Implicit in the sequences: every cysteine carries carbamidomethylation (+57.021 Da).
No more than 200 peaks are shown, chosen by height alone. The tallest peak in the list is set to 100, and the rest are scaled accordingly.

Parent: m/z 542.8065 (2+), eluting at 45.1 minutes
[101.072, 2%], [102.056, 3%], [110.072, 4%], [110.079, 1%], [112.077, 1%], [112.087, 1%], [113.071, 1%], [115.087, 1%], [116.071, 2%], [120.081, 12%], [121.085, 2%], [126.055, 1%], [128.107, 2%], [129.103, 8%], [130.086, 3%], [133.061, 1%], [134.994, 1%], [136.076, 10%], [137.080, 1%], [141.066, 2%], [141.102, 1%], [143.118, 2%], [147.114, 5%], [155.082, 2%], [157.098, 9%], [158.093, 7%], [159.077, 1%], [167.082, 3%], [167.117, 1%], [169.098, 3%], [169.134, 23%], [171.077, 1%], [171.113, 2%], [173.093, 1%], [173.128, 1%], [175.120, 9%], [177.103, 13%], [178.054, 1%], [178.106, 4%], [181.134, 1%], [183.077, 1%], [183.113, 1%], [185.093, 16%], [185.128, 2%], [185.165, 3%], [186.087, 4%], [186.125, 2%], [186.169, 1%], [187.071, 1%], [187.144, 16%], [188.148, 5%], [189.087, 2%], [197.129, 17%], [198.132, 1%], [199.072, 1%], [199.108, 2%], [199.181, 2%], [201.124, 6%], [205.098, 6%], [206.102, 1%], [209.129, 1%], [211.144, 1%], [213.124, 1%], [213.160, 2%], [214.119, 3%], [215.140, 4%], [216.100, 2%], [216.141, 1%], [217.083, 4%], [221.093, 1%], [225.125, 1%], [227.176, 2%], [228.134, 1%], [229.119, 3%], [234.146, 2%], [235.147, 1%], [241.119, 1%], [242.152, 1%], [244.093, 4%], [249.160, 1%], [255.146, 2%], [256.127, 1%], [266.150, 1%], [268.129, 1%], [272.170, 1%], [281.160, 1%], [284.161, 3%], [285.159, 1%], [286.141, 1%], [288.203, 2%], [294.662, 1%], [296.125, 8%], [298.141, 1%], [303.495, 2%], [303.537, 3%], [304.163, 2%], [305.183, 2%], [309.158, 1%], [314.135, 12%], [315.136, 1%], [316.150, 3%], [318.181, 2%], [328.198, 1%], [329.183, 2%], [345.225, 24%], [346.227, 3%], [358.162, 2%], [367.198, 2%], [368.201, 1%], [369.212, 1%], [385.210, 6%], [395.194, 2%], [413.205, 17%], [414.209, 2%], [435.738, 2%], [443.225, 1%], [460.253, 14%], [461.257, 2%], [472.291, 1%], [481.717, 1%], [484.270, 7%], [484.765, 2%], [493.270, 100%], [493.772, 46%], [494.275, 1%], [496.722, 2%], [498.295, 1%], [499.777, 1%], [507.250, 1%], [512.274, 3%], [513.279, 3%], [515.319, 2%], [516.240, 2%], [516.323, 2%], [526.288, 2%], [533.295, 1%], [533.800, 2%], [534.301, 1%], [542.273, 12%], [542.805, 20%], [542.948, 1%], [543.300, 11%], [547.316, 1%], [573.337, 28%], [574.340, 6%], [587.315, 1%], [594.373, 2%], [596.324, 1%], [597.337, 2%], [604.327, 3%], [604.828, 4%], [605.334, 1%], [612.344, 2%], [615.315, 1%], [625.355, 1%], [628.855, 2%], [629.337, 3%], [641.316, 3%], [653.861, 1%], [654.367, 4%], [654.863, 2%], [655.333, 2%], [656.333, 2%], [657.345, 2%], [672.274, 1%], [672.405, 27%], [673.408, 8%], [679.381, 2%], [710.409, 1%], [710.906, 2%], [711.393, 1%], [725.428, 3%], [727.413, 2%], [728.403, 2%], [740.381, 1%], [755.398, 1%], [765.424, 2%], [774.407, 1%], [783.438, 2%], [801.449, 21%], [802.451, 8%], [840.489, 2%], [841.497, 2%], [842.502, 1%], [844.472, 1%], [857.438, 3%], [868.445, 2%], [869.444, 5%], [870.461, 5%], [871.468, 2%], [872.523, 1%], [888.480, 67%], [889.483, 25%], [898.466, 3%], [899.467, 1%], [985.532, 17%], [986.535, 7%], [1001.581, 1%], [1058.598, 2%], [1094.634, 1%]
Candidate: VPSEVIDGLR
How sure: 99%
Alternative assignments: none in contention
Modified residues: none; Calculated monoisotopic mass: 1083.5924 Da; Precursor error: +5.5 ppm; Explained intensity: 66%; Backbone bonds with an ion: 9 of 9; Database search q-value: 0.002; From protein: Citrate synthase (citZ, A0ABT6TCM1); Protein positions: 72-81; Precursor neutral mass: 1083.598 Da; Stretches of unproven order: none
Marked peaks: 175.120 is y1 +R; 288.203 is y2 +L; 345.225 is y3 +G; 460.253 is y4 +D; 573.337 is y5 +I; 672.405 is y6 +V; 801.449 is y7 +E; 888.480 is y8 +S; 985.532 is y9 +P; 493.270 is y9^2; 197.129 is b2 +VP; 284.161 is b3 +S; 413.205 is b4 +E; 512.274 is b5 +V; 625.355 is b6 +I; 740.381 is b7 +D; 158.093 is y1-NH3; 328.198 is y3-NH3; 443.225 is y4-NH3; 783.438 is y7-H2O; 435.738 is y8-H2O^2; 484.270 is y9-H2O^2; 266.150 is b3-H2O; 395.194 is b4-H2O; 169.134 is a2; 385.210 is a4; 533.800 is parent-H2O^2; 542.805 is parent^2; 143.118 is internal-GL-CO; 157.098 is internal-PS-CO; 167.082 is internal-PS-H2O; 171.113 is internal-GL; 185.093 is internal-PS; 185.165 is internal-VI-CO; 189.087 is internal-SE-CO; 199.072 is internal-SE-H2O; 201.124 is internal-EV-CO; 213.160 is internal-VI; 217.083 is internal-SE; 229.119 is internal-EV; 286.141 is internal-IDG; 296.125 is internal-PSE-H2O; 298.141 is internal-SEV-H2O; 314.135 is internal-PSE; 316.150 is internal-SEV; 526.288 is internal-PSEVI; 641.316 is internal-PSEVID; 102.056 is imm. E; 112.087 is imm. R-NH3; 186.169 is internal-VI-CO+i; 198.132 is b2+i; 315.136 is internal-PSE+i; 346.227 is y3+i; 414.209 is b4+i; 461.257 is y4+i; 493.772 is y9^2+i; 494.275 is y9^2+2i; 534.301 is parent-H2O^2+i; 574.340 is y5+i; 673.408 is y6+i; 802.451 is y7+i; 889.483 is y8+i; 986.535 is y9+i

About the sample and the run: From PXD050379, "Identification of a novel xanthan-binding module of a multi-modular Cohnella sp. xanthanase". Species sampled: Cohnella sp. Sample conditions: strain: 56 VKM B-36720; genome: JAZDQE000000000; material: culture supernatant (secretome); extract: in-gel tryptic digest. Digest: trypsin. Mass spectrometer Q Exactive HF, fragmentation HCD.